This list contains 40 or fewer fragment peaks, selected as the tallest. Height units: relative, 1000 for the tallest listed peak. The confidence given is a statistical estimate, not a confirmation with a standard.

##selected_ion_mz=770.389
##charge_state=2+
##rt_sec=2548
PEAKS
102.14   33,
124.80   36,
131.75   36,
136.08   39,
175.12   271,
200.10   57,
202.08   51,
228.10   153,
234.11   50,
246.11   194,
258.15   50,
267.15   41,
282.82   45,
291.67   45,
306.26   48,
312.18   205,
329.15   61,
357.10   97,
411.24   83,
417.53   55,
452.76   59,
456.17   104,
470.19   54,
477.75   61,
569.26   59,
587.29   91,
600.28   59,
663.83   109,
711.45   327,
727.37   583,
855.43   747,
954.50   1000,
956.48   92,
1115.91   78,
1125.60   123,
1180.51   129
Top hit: VDNSGIVQGC[+57.0215]VVHR
Confidence: 0.99
Lower-ranked matches: none found
PTMs: carbamidomethylation on C10
Molecular formula: C63H106N22O21S
Calculated mass: 1538.7624 Da
Intensity explained: 59%
Neutral mass: 1538.763 Da
Order taken from the database: V1-N3, S4-I6, G9-V11
Assignments: 954.50 is y8 | 855.43 is y7 | 727.37 is y6 | 175.12 is y1 | 312.18 is y2 | 456.17 is b5-NH3 | 411.24 is y3 | 477.75 is y8 2+ | 329.15 is b3 | 202.08 is int(NS)

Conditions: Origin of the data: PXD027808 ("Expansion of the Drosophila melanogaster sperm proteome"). In terms of species, the sample is from Drosophila melanogaster. For digestion, trypsin was used. Run on Q Exactive.